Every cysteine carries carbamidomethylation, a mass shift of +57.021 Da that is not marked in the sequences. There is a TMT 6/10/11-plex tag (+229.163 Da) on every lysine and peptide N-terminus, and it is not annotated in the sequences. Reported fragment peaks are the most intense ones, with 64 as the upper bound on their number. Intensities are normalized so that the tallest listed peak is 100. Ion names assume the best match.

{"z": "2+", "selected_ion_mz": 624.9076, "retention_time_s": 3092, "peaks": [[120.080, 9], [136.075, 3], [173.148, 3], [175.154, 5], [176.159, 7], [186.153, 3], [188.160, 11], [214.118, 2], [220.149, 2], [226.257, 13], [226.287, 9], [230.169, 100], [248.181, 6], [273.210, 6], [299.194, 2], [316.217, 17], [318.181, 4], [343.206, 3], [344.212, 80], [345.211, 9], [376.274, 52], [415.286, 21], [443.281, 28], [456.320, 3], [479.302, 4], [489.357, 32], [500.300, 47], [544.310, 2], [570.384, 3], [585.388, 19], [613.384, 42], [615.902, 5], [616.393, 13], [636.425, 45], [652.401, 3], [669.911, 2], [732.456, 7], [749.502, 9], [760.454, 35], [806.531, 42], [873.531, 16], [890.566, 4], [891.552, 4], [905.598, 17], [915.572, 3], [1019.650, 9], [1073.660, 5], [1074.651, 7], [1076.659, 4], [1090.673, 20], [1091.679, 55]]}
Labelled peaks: 376.274 is y1, 489.357 is y2, 636.425 is y3, 749.502 is y4, 806.531 is y5, 905.598 is y6, 344.212 is b1, 443.281 is b2, 500.300 is b3, 613.384 is b4, 760.454 is b5, 873.531 is b6, 316.217 is a1, 415.286 is a2, 585.388 is a4, 732.456 is a5, 615.902 is prec-H2O++, 616.393 is prec-NH3++, 318.181 is int GIF, 120.080 is Imm-F, 230.169 is tag ion
Ranking:
1) NVGIFLK [very strong]
Modifications: only the fixed ones
Calculated mass: 1247.8007 Da
Backbone bonds with an ion: 6 of 6
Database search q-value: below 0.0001
From protein: FACT complex subunit SPT16 (SUPT16H, Q9Y5B9)
Residues: 427-433
Neutral mass: 1247.801 Da

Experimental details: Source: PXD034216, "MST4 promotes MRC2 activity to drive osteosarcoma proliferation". The origin of the sample is Homo sapiens. The peptides come from proteins digested with trypsin. These are HCD spectra acquired on Orbitrap Fusion.